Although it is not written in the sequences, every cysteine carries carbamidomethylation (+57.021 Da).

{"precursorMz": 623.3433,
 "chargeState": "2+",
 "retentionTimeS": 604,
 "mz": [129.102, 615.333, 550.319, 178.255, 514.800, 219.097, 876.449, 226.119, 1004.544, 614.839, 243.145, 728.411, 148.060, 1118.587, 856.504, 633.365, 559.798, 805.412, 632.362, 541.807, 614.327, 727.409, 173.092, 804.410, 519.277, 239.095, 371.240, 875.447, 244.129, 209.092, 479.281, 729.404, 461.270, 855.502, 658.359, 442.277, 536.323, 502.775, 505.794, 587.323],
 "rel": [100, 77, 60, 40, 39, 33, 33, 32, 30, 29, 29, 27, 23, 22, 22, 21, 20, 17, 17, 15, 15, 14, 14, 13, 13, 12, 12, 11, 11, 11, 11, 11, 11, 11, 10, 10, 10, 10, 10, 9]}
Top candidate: KNKAGDIKTAAE
Posterior probability: 0.99
PTMs: none
Calculated mass: 1244.6725 Da
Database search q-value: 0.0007
Protein: U3 small nucleolar ribonucleoprotein protein MPP10 (MPHOSPH10, O00566)
Protein positions: 557-568
Organism: Homo sapiens
Fragment assignments:
148.060 y1
219.097 y2
519.277 y5
632.362 y6
804.410 y8
875.447 y9
243.145 b2
371.240 b3
442.277 b4
614.327 b6
727.409 b7
855.502 b8
615.333 y6-NH3
226.119 b2-NH3
244.129 int. TAA

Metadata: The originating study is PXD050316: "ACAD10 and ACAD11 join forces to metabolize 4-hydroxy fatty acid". Source species: Homo sapiens. The sample: material: cell lysate affinity pull-down; extract: anti-HA pull-down. Protease for the digest: Glu-C. MS instrument: Orbitrap Fusion Lumos | fragmentation: HCD.